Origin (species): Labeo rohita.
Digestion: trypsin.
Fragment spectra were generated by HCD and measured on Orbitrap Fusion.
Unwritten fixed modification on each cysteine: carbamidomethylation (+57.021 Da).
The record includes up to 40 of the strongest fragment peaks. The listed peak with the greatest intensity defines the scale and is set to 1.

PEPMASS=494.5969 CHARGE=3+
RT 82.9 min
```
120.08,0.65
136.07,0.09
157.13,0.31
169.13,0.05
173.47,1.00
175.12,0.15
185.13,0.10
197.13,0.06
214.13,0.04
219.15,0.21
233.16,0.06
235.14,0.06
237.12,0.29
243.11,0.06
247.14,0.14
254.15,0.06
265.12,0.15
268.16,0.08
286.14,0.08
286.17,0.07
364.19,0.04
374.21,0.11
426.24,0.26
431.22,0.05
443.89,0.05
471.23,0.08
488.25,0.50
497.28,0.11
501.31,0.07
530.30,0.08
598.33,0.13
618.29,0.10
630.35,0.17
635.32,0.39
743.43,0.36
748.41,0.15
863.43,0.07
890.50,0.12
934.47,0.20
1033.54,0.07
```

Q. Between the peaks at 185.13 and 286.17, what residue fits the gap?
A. With a residue mass of 101.05, threonine (T) matches the gap of 101.04.

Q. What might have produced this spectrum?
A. ALTYVADLFNQAR
Certainty: 99%

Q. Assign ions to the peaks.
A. imm F (120.08); imm Y (136.07); a2 (157.13); y1 (175.12); b2 (185.13); internal-TY-CO (237.12); internal-NQ (243.11); internal-TY (265.12); b3-H2O (268.16); internal-VAD (286.14); b3 (286.17); internal-TYV (364.19); y3 (374.21); y4-NH3 (471.23); y4 (488.25); b5-H2O (530.30); y5-NH3 (618.29); y5 (635.32); y6 (748.41); y7 (863.43); y8 (934.47); y9 (1033.54)